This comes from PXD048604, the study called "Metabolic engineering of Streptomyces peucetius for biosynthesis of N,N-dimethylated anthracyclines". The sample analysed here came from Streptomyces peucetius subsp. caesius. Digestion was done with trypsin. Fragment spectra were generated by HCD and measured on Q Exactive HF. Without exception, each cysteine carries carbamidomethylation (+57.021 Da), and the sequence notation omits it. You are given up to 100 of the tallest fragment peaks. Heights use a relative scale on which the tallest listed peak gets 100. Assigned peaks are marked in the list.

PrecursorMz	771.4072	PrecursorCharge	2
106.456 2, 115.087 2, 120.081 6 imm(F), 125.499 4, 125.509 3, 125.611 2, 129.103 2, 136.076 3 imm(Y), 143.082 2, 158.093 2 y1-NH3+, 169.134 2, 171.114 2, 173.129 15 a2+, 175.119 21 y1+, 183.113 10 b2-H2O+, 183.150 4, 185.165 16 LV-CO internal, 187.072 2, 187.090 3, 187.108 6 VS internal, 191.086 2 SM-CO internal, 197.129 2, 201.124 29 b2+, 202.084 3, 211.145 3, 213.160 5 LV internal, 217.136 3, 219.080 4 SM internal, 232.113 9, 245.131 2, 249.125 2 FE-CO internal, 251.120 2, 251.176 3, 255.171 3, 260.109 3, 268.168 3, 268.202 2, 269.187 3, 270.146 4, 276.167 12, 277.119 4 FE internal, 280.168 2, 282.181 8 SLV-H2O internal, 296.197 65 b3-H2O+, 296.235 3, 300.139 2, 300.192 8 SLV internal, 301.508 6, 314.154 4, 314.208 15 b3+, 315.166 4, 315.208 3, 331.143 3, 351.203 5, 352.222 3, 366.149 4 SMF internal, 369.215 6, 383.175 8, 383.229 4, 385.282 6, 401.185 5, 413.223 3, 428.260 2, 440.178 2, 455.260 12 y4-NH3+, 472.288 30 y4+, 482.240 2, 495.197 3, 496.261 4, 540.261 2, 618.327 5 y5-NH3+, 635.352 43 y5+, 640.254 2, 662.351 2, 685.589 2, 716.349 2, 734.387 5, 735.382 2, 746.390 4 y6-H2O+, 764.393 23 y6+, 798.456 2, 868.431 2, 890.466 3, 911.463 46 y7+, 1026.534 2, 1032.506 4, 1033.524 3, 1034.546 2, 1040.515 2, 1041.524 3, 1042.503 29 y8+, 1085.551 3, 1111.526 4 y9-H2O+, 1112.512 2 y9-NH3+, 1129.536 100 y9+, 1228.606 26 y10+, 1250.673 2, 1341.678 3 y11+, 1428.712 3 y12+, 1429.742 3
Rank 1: LSLVSMFEYPTVR [almost certain]
PTMs: none
Formula: C71H112N16O20S
Monoisotopic mass: 1540.7960 Da
Mass error: +2.5 ppm
Explained intensity: 72%
Bonds covered: 10 of 12
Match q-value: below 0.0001
Order not shown by the fragments: P10-V12